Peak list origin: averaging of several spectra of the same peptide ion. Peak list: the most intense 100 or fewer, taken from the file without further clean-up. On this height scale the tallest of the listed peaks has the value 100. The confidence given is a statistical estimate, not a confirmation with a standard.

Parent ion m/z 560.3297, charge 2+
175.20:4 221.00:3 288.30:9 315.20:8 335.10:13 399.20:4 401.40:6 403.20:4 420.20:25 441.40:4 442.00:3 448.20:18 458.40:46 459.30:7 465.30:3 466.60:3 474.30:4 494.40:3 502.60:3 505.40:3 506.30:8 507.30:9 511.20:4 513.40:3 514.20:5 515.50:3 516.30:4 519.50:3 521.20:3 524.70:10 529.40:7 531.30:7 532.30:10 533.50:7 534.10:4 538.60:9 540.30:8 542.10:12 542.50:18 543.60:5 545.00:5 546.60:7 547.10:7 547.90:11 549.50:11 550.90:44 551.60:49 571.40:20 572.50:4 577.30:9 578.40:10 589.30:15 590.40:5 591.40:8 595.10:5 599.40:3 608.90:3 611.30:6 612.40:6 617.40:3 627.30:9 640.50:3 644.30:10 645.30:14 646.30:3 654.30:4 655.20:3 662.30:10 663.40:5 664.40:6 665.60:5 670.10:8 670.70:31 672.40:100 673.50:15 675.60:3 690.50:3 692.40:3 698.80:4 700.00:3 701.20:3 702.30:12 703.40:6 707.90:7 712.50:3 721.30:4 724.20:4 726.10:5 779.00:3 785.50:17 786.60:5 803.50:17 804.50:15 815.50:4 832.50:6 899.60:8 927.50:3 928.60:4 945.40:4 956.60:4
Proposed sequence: YGNITLGLIR 0.99
Calculated mass: 1118.6448 Da; Explained intensity: 48%; Cleavages seen: 9 of 9; Organism: Schizosaccharomyces pombe; Order not fixed by the main ion series: none
Labelled peaks: 175.20 y1+; 221.00 b2+; 288.30 y2+; 335.10 b3+; 401.40 y3+; 420.20 a4+; 448.20 b4+; 458.40 y4+; 459.30 y4+ isotope; 531.30 b5-H2O+; 532.30 b5-NH3+; 551.60 parent-H2O++; 571.40 y5+; 572.50 y5+ isotope; 644.30 b6-H2O+; 645.30 b6-NH3+; 646.30 b6-NH3+ isotope; 662.30 b6+; 663.40 b6+ isotope; 672.40 y6+; 673.50 y6+ isotope; 702.30 b7-NH3+; 703.40 b7-NH3+ isotope; 785.50 y7+; 786.60 y7+ isotope; 815.50 b8-NH3+; 832.50 b8+; 899.60 y8+; 927.50 b9-H2O+; 956.60 y9+

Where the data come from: Sample: Schizosaccharomyces pombe. Method used for fragmentation: CID. Fragment tolerance: 0.5 m/z.